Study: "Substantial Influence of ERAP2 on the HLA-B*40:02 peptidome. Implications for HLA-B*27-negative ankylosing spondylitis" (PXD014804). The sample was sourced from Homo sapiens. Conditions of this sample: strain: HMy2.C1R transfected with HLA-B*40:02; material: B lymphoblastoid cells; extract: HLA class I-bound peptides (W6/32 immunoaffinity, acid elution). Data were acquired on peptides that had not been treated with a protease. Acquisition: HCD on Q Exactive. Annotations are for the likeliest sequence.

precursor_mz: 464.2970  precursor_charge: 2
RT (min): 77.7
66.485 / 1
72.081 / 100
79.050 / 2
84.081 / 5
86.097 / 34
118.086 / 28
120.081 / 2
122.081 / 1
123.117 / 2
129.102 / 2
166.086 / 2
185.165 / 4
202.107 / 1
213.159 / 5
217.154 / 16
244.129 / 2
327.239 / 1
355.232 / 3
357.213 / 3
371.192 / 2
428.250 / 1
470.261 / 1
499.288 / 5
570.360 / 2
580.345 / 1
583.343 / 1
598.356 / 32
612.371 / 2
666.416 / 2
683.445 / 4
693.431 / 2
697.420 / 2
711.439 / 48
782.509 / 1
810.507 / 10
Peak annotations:
y1 118.086
y2 217.154
b2 244.129
b3 357.213
b4 428.250
b5 499.288
b6 598.356
b7 711.439
b8 810.507
b6-H2O 580.345
b7-H2O 693.431
a6 570.360
a7 683.445
a8 782.509
internal VL-CO 185.165
internal VL 213.159
internal LAAV 355.232
internal DLAA 371.192
Imm-V 72.081
Imm-K-NH3 84.081
Imm-L/I 86.097
Possible sequences: {"KDLAAVLVV": "near certain"}
Modified residues: none
Calculated monoisotopic mass: 926.5801 Da
Bond coverage: 7 of 8